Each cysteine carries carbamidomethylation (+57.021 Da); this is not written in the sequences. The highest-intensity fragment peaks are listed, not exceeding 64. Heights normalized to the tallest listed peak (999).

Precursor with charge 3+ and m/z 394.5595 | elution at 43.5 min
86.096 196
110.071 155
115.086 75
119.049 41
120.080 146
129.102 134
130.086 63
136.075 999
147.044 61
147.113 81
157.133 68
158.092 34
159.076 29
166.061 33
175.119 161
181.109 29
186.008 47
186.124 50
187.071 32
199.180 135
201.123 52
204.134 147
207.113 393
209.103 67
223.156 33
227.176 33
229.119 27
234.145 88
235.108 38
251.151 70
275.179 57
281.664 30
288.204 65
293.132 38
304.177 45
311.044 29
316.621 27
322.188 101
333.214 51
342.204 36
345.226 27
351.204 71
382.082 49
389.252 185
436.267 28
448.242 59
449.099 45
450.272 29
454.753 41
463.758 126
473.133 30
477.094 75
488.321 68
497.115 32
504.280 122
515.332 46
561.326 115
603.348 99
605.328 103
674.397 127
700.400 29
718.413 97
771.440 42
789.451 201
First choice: AAIHALTDTLR, 99%
Modifications: none
Calculated mass: 1180.6564 Da
Mass error: +0.2 ppm
Intensity explained: 31%
Bonds covered: 8 of 10
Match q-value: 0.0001
Taxon: Pisum sativum
Measured neutral mass: 1180.657 Da
Residues the ladder does not order: A1-I3
Peak labels: 175.12 y1+; 288.20 y2+; 389.25 y3+; 504.28 y4+; 605.33 y5+; 718.41 y6+; 789.45 y7+; 463.76 y8++; 158.09 y1-NH3+; 186.12 y3-H2O++; 700.40 y6-H2O+; 771.44 y7-H2O+; 454.75 y8-H2O++; 115.09 a2+; 322.19 int AIH; 86.10 immonium L/I; 110.07 immonium H

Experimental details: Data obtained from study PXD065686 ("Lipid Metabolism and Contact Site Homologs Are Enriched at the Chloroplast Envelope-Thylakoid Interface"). The sample analysed here came from Lathyrus oleraceus. Sample details: material: chloroplast membrane fraction; extract: sucrose gradient membrane fraction, in-gel tryptic digest. Protein cleavage by trypsin. Instrument = Orbitrap Eclipse.